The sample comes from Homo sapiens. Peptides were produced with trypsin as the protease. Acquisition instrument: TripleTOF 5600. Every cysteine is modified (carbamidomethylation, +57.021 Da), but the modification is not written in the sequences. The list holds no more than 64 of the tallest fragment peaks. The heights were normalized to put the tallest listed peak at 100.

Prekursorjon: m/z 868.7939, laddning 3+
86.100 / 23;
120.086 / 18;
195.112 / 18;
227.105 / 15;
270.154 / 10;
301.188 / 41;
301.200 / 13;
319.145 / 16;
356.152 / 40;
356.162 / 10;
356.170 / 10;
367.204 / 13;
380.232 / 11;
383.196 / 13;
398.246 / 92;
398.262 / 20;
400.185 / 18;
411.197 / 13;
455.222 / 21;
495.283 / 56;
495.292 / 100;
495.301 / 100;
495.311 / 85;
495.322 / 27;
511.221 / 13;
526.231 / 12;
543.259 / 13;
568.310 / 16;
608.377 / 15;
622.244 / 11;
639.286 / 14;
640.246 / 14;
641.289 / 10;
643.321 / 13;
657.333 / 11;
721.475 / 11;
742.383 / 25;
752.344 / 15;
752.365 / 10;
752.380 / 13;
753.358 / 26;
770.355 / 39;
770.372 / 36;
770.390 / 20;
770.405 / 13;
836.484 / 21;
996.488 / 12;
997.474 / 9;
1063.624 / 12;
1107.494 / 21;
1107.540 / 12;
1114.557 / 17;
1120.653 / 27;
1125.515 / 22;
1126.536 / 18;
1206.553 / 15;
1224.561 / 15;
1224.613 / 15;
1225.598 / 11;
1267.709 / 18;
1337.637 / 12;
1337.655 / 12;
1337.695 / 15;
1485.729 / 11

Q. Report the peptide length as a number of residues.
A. A total of 25 residues.

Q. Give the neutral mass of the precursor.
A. Mass (neutral) 2603.360 Da, computed as (m/z − 1.00728) × 3.

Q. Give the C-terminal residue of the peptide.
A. K, that is, lysine.

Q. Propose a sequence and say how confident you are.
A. QEGLDGGLPEEVLFGNLDLLPPPGK
Assignment confidence: 0.99

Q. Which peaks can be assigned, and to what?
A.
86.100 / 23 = ?;
120.086 / 18 = ?;
195.112 / 18 = ?;
227.105 / 15 = ?;
270.154 / 10 = ?;
301.188 / 41 = y3;
301.200 / 13 = ?;
319.145 / 16 = ?;
356.152 / 40 = ?;
356.162 / 10 = ?;
356.170 / 10 = ?;
367.204 / 13 = ?;
380.232 / 11 = y4-H2O;
383.196 / 13 = ?;
398.246 / 92 = y4;
398.262 / 20 = ?;
400.185 / 18 = int GNLD;
411.197 / 13 = ?;
455.222 / 21 = ?;
495.283 / 56 = ?;
495.292 / 100 = y5;
495.301 / 100 = ?;
495.311 / 85 = ?;
495.322 / 27 = ?;
511.221 / 13 = ?;
526.231 / 12 = ?;
543.259 / 13 = ?;
568.310 / 16 = ?;
608.377 / 15 = y6;
622.244 / 11 = ?;
639.286 / 14 = b7-H2O;
640.246 / 14 = b7-NH3;
641.289 / 10 = ?;
643.321 / 13 = ?;
657.333 / 11 = ?;
721.475 / 11 = y7;
742.383 / 25 = ?;
752.344 / 15 = ?;
752.365 / 10 = b8-H2O;
752.380 / 13 = ?;
753.358 / 26 = ?;
770.355 / 39 = ?;
770.372 / 36 = b8;
770.390 / 20 = ?;
770.405 / 13 = ?;
836.484 / 21 = y8;
996.488 / 12 = ?;
997.474 / 9 = ?;
1063.624 / 12 = y10;
1107.494 / 21 = b11-H2O;
1107.540 / 12 = ?;
1114.557 / 17 = ?;
1120.653 / 27 = y11;
1125.515 / 22 = b11;
1126.536 / 18 = ?;
1206.553 / 15 = b12-H2O;
1224.561 / 15 = b12;
1224.613 / 15 = ?;
1225.598 / 11 = ?;
1267.709 / 18 = y12;
1337.637 / 12 = ?;
1337.655 / 12 = b13;
1337.695 / 15 = ?;
1485.729 / 11 = ?

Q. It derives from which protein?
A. Cell cycle and apoptosis regulator protein 2 (CCAR2, Q8N163), residues 764 to 788.

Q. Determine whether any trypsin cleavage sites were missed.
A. None present.